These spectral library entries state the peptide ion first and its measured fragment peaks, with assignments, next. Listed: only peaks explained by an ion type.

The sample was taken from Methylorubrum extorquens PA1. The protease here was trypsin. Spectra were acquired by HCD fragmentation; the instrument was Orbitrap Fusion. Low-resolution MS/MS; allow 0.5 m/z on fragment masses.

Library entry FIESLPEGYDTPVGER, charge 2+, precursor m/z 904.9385
  175.2;74 (y1)
  233.1;513 (a2)
  261.2;289 (b2)
  390.2;83 (b3)
  443.3;186 (y4-17)
  449.2;63 (a4)
  459.3;364 (b4-18)
  477.2;196 (b4)
  478.2;75 (b4 iso1)
  557.3;106 (y5)
  601.2;76 (y11-18^2)
  610.4;262 (y11^2)
  658.4;211 (y6)
  936.5;80 (y8)
  993.6;110 (y9)
  1219.6;999 (y11)
  1220.6;273 (y11 iso1)
Est. probability: 99%

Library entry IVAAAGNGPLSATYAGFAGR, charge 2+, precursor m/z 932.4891
  185.3;320 (a2)
  212.9;391 (b2)
  256.1;313 (a3)
  284.2;661 (b3)
  355.1;441 (b4)
  507.3;592 (y5)
  578.3;410 (y6)
  741.5;601 (y7)
  913.3;635 (y9)
  923.5;999 (parent-18^2)
  1000.7;602 (y10)
  1210.7;622 (y12)
  1211.7;443 (y12 iso1)
  1267.7;684 (y13)
  1268.8;472 (y13 iso1)
  1438.8;469 (y15)
Est. probability: 99%

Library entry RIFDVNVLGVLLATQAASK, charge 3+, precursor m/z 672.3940
  305.1;204 (y3)
  373.3;201 (b6^2)
  422.7;368 (b7^2)
  479.2;219 (b8^2)
  507.8;795 (b9^2)
  532.3;197 (b4)
  557.5;865 (b10^2)
  605.4;399 (y6)
  658.5;247 (y7-18)
  676.4;673 (y7)
  745.5;839 (b6)
  746.5;311 (b6 iso1)
  789.5;883 (y8)
  790.5;245 (y8 iso1)
  844.5;550 (b7)
  845.7;135 (b7 iso1)
  957.6;271 (b8)
  1014.6;999 (b9)
  1015.7;346 (b9 iso1)
  1058.7;292 (y11)
  1113.8;493 (b10)
Est. probability: 99%

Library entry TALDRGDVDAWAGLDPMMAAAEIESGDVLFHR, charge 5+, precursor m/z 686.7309
  159.0;999 (imm W)
  173.1;161 (b2)
  175.2;141 (y1)
  230.2;189 (y3^2)
  286.2;221 (b3)
  312.1;237 (y2)
  459.3;322 (y3)
  465.9;207 (y8^2)
  572.3;287 (y4)
  586.9;325 (y10^2)
  601.0;167 (b11^2)
  625.5;417 (y17^3)
  636.4;139 (b12^2)
  665.0;285 (b13^2)
  671.4;144 (y5)
  729.4;157 (b7)
  758.1;352 (y14^2)
  843.6;245 (y7)
  930.5;433 (y8)
  931.5;176 (y8 iso1)
  937.7;371 (y17^2)
  943.7;194 (b9)
  1014.6;511 (b10)
  1015.6;276 (b10 iso1)
  1059.5;304 (y9)
  1060.6;188 (y9 iso1)
  1172.5;152 (y10)
Est. probability: 99%